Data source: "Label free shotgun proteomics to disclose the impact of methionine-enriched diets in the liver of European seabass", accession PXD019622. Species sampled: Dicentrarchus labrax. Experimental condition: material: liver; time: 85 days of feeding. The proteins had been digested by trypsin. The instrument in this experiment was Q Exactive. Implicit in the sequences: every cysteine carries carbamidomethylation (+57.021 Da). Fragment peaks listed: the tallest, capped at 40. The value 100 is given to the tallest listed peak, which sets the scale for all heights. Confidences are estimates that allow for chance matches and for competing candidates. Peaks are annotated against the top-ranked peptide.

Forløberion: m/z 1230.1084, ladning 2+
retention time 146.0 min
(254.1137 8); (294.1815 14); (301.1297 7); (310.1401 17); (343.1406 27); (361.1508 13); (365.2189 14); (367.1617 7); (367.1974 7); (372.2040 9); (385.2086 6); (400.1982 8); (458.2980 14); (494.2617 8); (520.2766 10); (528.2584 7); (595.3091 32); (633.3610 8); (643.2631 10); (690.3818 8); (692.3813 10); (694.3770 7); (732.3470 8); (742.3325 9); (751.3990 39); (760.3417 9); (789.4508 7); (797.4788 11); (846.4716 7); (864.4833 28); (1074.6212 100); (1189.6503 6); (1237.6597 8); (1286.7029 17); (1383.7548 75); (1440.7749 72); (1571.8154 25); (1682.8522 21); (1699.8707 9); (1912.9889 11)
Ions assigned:
y2 +FK	294.18
y3 +A	365.22
y4 +E	494.26
y5 +T	595.31
y6 +V	694.38
y7 +G	751.40
y8 +L	864.48
y10 +PI	1074.62
y11 +D	1189.65
y12 +P	1286.70
y13 +P	1383.75
y13²⁺	692.38
y14 +G	1440.77
y15 +M	1571.82
y16 +Q	1699.87
y19 +GGV	1912.99
b3 +SSW	361.15
b7	760.34
y8-H2O	846.47
y16-NH3	1682.85
b3-H2O	343.14
b6-H2O	643.26
b7-H2O	742.33
a7	732.35
int. WGG	301.13
int. PPD	310.14
int. GPPD	367.16
int. WGGV	400.20
int. PPDPI	520.28
int. PPDPIL	633.36
Likeliest peptide: SSWWGGVQMGPPDPILGVTEAFK
Posterior probability: 99%
Modifications: none; Calculated monoisotopic mass: 2458.1991 Da; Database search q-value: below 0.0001; Source protein: Aspartate aminotransferase (LOC127351628, A0A8C4EX55); Residues: 29-51; Order taken from the database: S1-W3, G5-V7, P14-I15, F22-K23